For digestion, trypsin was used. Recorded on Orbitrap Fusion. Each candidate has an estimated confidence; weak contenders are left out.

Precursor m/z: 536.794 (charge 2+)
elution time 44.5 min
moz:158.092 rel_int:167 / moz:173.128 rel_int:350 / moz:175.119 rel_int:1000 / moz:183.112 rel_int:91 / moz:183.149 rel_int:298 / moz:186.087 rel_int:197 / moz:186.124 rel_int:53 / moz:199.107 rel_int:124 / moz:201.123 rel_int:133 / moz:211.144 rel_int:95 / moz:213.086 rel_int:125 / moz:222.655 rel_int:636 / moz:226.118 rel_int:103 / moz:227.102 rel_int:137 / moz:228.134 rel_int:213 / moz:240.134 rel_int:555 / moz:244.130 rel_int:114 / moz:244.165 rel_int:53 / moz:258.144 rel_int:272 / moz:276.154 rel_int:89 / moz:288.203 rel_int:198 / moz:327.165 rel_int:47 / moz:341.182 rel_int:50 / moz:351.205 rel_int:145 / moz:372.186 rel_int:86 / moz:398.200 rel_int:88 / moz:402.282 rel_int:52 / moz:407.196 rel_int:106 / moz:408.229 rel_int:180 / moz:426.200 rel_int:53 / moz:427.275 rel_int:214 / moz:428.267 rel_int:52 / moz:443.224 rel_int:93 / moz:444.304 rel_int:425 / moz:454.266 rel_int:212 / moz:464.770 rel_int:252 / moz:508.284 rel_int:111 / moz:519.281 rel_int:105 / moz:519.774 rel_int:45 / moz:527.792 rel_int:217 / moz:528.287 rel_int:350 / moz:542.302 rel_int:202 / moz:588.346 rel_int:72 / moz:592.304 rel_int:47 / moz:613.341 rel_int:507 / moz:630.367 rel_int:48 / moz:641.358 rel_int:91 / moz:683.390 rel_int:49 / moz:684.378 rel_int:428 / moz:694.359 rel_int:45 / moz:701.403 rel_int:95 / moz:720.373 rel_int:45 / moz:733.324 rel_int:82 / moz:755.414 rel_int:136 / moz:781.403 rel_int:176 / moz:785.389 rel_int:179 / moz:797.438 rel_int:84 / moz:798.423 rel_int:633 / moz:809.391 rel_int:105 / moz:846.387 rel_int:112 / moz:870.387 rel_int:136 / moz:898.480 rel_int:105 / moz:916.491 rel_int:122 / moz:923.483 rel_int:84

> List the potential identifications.
GSLNAADRLR (99%)

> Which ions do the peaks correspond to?
158.092	y1-NH3
173.128	int SL-CO
175.119	y1
183.112	int SL-H2O
186.087	int NA
201.123	int SL
228.134	int LN
240.134	b3-H2O
258.144	b3
288.203	y2
351.205	y6^2
372.186	b4
408.229	y7^2
426.200	b5-NH3
427.275	y3-NH3
443.224	b5
444.304	y3
464.770	y8^2
508.284	y9^2
527.792	prec-H2O^2
528.287	prec-NH3^2
542.302	y4-NH3
613.341	y5-NH3
630.367	y5
683.390	y6-H2O
684.378	y6-NH3
701.403	y6
785.389	b8
797.438	y7-H2O
798.423	y7-NH3
898.480	b9